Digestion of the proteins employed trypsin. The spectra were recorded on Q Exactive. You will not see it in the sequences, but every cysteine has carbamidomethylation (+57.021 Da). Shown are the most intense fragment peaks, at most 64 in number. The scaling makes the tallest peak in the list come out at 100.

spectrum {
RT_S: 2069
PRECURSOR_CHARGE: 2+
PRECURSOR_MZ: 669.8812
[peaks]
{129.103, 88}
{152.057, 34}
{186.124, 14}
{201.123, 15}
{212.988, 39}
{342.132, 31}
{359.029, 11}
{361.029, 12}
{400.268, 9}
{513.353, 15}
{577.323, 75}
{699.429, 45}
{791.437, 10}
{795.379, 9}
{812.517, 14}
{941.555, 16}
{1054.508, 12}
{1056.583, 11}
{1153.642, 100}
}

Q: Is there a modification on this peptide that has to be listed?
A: No, there is none to report.

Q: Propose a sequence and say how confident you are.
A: GKPDELWIRPK
ID confidence: almost certain

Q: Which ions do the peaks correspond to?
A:
mz,ion
129.103,y1-H2O
186.124,b2
342.132,int. PDE
400.268,y3
513.353,y4
577.323,y9(2+)
699.429,y5
812.517,y6
941.555,y7
1056.583,y8
1153.642,y9